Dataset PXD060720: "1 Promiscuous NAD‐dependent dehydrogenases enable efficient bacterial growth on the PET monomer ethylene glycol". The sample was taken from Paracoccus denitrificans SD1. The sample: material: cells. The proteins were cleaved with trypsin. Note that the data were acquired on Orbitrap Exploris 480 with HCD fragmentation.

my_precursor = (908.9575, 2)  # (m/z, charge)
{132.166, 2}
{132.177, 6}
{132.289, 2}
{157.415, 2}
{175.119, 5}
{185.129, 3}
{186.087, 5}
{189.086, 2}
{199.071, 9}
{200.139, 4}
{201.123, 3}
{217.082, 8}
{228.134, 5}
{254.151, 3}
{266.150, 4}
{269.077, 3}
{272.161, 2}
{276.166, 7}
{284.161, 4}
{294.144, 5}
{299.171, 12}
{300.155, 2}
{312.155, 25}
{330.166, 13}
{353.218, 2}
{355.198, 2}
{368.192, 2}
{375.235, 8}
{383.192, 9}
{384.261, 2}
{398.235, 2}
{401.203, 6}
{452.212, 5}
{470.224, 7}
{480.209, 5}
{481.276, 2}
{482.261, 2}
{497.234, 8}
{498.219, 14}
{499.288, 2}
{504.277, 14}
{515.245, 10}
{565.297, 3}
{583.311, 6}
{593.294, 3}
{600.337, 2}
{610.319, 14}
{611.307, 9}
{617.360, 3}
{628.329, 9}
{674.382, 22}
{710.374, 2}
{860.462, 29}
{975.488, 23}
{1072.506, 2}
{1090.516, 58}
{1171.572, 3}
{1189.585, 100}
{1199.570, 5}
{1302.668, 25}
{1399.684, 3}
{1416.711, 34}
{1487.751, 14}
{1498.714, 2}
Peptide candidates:
1) ESLANIVDDWGIEVTR [99%]
Mods: none
Elemental formula: C79H125N21O28
Theoretical neutral mass: 1815.9003 Da
Precursor mass error: +0.1 ppm
Bond coverage: 14 of 15
Protein match: SPFH domain, Band 7 family protein (Pden_0057, A1AY30)
Organism: Paracoccus denitrificans
Stretches of unproven order: E1-S2
Peak assignments:
ion	m/z
y1	175.119
y2	276.166
y3	375.235
y4	504.277
y5	617.360
y6	674.382
y7	860.462
y8	975.488
y9	1090.516
y10	1189.585
y11	1302.668
y12	1416.711
y13	1487.751
b2	217.082
b3	330.166
b4	401.203
b5	515.245
b6	628.329
y5-NH3	600.337
y9-H2O	1072.506
y10-H2O	1171.572
y12-NH3	1399.684
b2-H2O	199.071
b3-H2O	312.155
b4-H2O	383.192
b5-H2O	497.234
b5-NH3	498.219
b6-H2O	610.319
b6-NH3	611.307
b7-NH3	710.374
a2	189.086
int LA	185.129
int AN	186.087
int NI-CO	200.139
int SL	201.123
int NI	228.134
int SLA-H2O	254.151
int SLA	272.161
int LAN	299.171
int GIE	300.155